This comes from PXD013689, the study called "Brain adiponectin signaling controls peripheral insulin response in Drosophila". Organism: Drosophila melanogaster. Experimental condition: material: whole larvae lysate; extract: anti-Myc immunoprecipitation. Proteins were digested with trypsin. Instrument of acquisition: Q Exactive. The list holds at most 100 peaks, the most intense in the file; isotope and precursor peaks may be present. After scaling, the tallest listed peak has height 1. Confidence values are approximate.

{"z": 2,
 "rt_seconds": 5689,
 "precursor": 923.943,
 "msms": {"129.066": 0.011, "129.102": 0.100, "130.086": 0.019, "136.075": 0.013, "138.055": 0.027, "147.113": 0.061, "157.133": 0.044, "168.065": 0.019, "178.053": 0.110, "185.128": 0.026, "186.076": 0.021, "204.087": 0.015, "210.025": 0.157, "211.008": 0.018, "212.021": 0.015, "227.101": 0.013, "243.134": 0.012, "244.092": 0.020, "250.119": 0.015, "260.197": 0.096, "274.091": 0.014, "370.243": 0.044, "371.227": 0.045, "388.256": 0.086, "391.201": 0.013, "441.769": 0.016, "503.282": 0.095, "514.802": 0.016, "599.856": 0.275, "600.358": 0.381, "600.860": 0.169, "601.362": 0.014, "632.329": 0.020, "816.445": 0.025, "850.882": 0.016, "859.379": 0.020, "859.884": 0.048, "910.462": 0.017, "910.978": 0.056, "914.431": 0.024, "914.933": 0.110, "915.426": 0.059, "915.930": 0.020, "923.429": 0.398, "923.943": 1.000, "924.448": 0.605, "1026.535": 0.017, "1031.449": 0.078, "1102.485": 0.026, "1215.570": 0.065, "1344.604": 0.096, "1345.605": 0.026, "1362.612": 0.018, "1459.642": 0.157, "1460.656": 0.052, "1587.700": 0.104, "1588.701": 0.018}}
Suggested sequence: ALADEERMDALEN(+0.98)QLK 0.99
Mods: deamidation on N13
Formula: C76H127N21O30S
Backbone bonds with an ion: 8 of 15
Neutral mass: 1845.871 Da
Residues whose order the peaks leave open: A1-L2, A3-D9
Peaks accounted for: 147.113 (y1), 260.197 (y2), 388.256 (y3), 503.282 (y4), 632.329 (y5), 816.445 (y7), 185.128 (b2), 1031.449 (b9), 1102.485 (b10), 1215.570 (b11), 1344.604 (b12), 1459.642 (b13), 1587.700 (b14), 850.882 (b15++), 129.102 (y1-H2O), 130.086 (y1-NH3), 370.243 (y3-H2O), 371.227 (y3-NH3), 157.133 (a2), 914.933 (prec-H2O++), 923.943 (prec++), 243.134 (internal LE), 244.092 (internal N(+0.98)Q), 924.448 (prec++ 13C), 1345.605 (b12 13C), 1460.656 (b13 13C), 1588.701 (b14 13C)